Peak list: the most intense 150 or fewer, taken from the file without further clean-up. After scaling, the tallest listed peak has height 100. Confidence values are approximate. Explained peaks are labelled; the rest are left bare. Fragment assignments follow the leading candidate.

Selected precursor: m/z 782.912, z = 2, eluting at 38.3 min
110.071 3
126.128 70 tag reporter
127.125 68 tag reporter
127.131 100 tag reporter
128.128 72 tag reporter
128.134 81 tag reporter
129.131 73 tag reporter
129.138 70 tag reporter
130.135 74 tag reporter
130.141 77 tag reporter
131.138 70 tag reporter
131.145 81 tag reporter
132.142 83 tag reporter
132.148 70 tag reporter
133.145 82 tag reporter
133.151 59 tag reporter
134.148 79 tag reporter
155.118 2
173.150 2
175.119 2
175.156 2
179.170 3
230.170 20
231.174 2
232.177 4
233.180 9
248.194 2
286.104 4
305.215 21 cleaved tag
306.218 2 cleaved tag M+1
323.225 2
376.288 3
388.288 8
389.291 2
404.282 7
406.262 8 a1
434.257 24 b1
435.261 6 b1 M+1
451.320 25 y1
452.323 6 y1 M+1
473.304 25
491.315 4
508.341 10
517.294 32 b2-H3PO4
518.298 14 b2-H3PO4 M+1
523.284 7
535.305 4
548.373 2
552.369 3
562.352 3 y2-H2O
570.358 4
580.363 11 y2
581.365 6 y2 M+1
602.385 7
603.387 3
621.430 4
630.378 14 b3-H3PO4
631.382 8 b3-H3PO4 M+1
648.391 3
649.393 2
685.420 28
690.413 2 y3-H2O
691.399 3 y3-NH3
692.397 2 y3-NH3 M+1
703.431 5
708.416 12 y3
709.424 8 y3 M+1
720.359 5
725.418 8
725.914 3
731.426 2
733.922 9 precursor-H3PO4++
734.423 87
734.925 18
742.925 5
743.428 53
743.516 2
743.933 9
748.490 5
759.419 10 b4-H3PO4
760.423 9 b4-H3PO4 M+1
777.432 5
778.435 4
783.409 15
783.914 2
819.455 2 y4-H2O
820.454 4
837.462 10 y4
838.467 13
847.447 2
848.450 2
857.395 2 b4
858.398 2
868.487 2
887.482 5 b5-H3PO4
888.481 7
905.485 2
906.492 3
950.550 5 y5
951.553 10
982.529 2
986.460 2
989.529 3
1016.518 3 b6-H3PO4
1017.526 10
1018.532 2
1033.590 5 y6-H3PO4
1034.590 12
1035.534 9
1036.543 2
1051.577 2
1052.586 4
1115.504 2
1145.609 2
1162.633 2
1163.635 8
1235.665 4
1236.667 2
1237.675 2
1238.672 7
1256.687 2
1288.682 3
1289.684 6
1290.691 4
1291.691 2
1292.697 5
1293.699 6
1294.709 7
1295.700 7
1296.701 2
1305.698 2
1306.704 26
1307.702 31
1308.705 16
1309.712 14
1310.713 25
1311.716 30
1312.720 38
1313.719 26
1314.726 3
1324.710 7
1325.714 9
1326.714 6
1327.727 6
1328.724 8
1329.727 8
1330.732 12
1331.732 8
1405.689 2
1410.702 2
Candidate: [TMTpro]-ET[Phospho]IEQEK[TMTpro] (prob. 99%)
PTMs: a TMTpro tag on the N-terminus, phosphorylation on T2 and a TMTpro tag on K7; Elemental formula: C52[13C]14H112N11[15N]4O25P; Calculated mass: 1563.8042 Da; Explained intensity: 63%; Bonds covered: 6 of 6; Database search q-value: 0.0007; Residues the ladder does not order: none

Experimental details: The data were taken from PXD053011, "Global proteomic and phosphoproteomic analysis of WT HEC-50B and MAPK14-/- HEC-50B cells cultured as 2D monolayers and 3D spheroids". The sample was obtained from Homo sapiens. Conditions of this sample: strain: HEC-50B; material: cells; time: 12 days culture; extract: phosphopeptides (Fe-NTA enrichment); mixed conditions: wild type and MAPK14 knockout, 2D monolayer and 3D spheroid; fraction: 4. Digestion protease: trypsin. The measurements used Orbitrap Exploris 480 as the mass spectrometer and HCD for fragmentation.